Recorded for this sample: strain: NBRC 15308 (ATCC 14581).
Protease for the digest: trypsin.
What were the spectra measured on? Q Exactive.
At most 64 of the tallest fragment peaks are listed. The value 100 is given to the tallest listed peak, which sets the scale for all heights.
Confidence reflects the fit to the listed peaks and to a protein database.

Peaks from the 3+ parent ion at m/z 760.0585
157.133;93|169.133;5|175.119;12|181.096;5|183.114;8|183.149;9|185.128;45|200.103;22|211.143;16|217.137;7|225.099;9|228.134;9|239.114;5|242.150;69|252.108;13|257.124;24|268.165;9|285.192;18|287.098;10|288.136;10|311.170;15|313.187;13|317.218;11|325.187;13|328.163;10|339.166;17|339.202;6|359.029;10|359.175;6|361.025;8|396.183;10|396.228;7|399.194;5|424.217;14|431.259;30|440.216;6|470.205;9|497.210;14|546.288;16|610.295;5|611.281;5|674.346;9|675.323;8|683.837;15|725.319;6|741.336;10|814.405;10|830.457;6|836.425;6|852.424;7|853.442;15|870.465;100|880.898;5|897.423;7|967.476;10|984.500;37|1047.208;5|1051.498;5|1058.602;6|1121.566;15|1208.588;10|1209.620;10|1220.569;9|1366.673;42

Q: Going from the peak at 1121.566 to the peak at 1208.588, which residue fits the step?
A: Delta = 87.022; match: serine (S) (residue mass 87.032).

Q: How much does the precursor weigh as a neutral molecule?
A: With 1.00728 as the proton mass, (m/z − 1.00728) × 3 = 2277.154 Da.

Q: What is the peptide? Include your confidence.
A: ALGAQAGVMISASHNPVQDNGIK
Probability: 99%

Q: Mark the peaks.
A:
- 317.218: y3
- 431.259: y4
- 546.288: y5
- 674.346: y6
- 870.465: y8
- 984.500: y9
- 1121.566: y10
- 1208.588: y11
- 1366.673: y13
- 683.837: y13^2
- 185.128: b2
- 242.150: b3
- 313.187: b4
- 853.442: y8-17
- 967.476: y9-17
- 675.323: y13-17^2
- 424.217: b5-17
- 157.133: a2
- 285.192: a4
- 200.103: int(AQ)
- 225.099: int(SH)
- 228.134: int(VQ)
- 252.108: int(HN)
- 257.124: int(GAQ)
- 287.098: int(DNG)
- 288.136: int(GVM)
- 311.170: int(NPV)
- 325.187: int(PVQ)
- 328.163: int(GAQA)
- 359.175: int(AGVM)
- 440.216: int(PVQD)
- 611.281: int(PVQDNG)

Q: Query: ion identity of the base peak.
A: The peak at m/z 870.465 is assigned to y8, which represents the last 8 residues (PVQDNGIK), charge 1+.

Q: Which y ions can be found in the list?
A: y3, y4, y5, y6, y8, y9, y10, y11 and y13.

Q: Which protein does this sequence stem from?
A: Phosphoglucosamine mutase (glmM, A0A0B6APV2), residues 88 to 110.